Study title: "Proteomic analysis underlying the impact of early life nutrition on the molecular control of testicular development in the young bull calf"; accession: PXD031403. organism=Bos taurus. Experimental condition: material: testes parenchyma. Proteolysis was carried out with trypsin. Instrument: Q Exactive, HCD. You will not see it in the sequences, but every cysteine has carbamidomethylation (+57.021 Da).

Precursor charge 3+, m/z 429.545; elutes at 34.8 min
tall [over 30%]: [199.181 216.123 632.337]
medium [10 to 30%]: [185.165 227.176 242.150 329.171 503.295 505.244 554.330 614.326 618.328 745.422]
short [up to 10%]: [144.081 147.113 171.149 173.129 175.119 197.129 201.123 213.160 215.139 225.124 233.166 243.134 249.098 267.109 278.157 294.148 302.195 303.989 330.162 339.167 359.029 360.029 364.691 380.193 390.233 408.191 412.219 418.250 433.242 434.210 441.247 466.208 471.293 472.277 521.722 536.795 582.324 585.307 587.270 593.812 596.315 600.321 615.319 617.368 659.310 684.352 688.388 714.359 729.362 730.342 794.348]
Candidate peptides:
* LLEHGWEQM[Oxidation]K: 99%
Formula: C57H87N15O17S; Bonds covered: 6 of 9; Protein match: Nesprin-2 (SYNE2, F1MF78); Location: 2608-2617; Taxon: Bos taurus; Precursor neutral mass: 1285.613 Da
Assigned peaks:
- y1, 147.113
- a2, 199.181
- b2, 227.176
- y2, 294.148
- y7-CH4SO(2+), 434.210
- y7(2+), 466.208
- y8-H2O(2+), 521.722
- y9(2+), 587.270
- y6, 794.348